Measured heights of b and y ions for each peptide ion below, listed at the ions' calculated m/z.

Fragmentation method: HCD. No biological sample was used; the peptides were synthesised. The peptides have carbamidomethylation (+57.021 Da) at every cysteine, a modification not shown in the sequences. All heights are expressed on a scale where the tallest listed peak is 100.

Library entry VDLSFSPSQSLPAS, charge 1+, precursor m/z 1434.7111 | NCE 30
215.103	14	b2
274.140	100	y3
328.187	16	b3
387.224	35	y4
415.219	27	b4
562.287	19	b5
649.319	73	b6
746.372	27	b7
786.399	95	y8
833.404	14	b8
873.431	24	y9
961.463	41	b9
1048.495	51	b10
1161.579	24	b11

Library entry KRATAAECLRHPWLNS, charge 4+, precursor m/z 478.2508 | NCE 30
106.050	39	y1
220.093	31	y2
264.666	3	b5 2+
300.185	3	b6 2+
333.177	6	y3
364.706	3	b7 2+
386.545	5	b10 3+
432.231	36	b11 3+
444.721	3	b8 2+
457.288	4	b4
464.582	11	b12 3+
526.609	89	b13 3+
528.325	6	b5
564.303	56	b14 3+
579.314	32	b10 2+
602.318	47	b15 3+
616.309	7	y5
647.844	100	b11 2+
696.370	8	b12 2+
728.405	4	b7
789.410	17	b13 2+

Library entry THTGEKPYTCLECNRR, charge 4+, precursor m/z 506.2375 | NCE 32
175.119	4	y1
239.114	40	b2
303.150	5	y4 2+
340.162	4	b3
397.183	2	b4
424.214	3	y6 2+
456.876	21	y10 3+
499.575	5	y11 3+
504.229	8	y7 2+
526.226	5	b5
554.753	33	y8 2+
561.596	9	y13 3+
588.261	3	b10 2+
595.279	48	y14 3+
605.294	2	y4
636.285	33	y9 2+
640.965	2	y15 3+
654.321	3	b6
684.811	100	y10 2+
748.858	8	y11 2+
813.380	2	y12 2+
841.891	3	y13 2+